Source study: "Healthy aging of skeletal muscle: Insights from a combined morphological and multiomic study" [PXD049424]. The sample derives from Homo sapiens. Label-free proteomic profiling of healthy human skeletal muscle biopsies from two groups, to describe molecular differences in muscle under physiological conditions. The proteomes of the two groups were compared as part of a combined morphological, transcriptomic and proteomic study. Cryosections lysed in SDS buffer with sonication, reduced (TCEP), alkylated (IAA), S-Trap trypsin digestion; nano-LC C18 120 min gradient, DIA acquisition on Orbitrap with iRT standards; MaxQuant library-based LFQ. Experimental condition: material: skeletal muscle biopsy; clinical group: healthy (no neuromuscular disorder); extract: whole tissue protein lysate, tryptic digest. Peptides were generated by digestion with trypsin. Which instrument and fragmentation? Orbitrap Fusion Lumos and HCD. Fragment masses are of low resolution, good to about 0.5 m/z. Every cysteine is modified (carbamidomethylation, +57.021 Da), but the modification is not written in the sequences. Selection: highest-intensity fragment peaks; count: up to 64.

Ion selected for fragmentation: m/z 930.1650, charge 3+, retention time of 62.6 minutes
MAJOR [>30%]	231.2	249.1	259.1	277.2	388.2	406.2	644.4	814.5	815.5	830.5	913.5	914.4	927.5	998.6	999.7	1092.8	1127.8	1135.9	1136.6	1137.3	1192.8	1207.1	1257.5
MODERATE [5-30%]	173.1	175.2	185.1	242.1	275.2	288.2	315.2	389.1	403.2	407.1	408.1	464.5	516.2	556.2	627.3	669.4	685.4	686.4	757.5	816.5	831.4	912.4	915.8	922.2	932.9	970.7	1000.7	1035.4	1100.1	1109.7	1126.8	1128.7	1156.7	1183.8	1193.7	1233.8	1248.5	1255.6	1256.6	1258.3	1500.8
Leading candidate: EFEISNLQSKIEDEQALGIQLQKK 99%
PTMs: none
Mass error: +2.8 ppm
Cleavages seen: 15 of 23
Species: Homo sapiens
Measured neutral mass: 2787.473 Da
Peak labels:
mz,ion
275.2,y2
403.2,y3
644.4,y5
757.5,y6
814.5,y7
927.5,y8
464.5,y8^2+
998.6,y9
1255.6,y11
686.4,y12^2+
914.4,y16^2+
1035.4,y18^2+
1135.9,y20^2+
1256.6,y22^2+
277.2,b2
406.2,b3
1137.3,b20^2+
1257.5,b22^2+
627.3,y5-17
1109.7,y10-17
388.2,b3-18
249.1,a2
1126.8,y10 or y20-18^2+
407.1,b3 iso1